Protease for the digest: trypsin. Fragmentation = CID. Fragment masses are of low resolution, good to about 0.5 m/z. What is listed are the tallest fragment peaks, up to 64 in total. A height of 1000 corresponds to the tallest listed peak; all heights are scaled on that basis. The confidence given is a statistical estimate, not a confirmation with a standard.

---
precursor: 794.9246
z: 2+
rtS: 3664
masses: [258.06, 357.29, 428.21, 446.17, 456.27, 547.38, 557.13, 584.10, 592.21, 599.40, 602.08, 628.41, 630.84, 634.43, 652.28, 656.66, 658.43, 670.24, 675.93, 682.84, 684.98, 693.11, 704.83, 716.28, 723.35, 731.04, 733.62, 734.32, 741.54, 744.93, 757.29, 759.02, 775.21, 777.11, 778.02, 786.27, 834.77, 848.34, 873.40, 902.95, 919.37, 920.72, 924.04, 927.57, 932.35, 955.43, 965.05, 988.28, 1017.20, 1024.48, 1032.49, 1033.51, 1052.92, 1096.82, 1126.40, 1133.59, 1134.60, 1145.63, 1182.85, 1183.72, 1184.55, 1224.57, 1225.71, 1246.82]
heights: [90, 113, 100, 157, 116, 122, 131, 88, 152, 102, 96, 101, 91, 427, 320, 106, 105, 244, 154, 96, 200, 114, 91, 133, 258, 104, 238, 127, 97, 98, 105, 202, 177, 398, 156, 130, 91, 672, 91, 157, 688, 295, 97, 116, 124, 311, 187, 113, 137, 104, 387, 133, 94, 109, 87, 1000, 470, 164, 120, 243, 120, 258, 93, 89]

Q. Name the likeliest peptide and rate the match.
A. AVDGITLADVSTVAEK
Posterior probability: 0.99

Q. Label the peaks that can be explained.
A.
mz,ion
258.06,a3 or y2-H2O
428.21,a5 or y4-H2O
446.17,y4
456.27,b5
547.38,y5
557.13,b6
634.43,y6
652.28,b7-H2O or y13++
670.24,b7
716.28,y7-NH3
723.35,b8-H2O
848.34,y8
919.37,y9
955.43,b10
1024.48,b11-H2O
1032.49,y10
1033.51,y10 isotope
1133.59,y11
1134.60,y11 isotope
1224.57,b13-H2O
1225.71,b13-H2O isotope

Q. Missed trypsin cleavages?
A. No.

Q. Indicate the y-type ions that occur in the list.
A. y4, y5, y6, y8, y9, y10 and y11.

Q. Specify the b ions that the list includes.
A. b5, b6, b7 and b10.

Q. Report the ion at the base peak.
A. m/z 1133.59 is due to y11, that is, the last 11 residues (TLADVSTVAEK), charge 1+.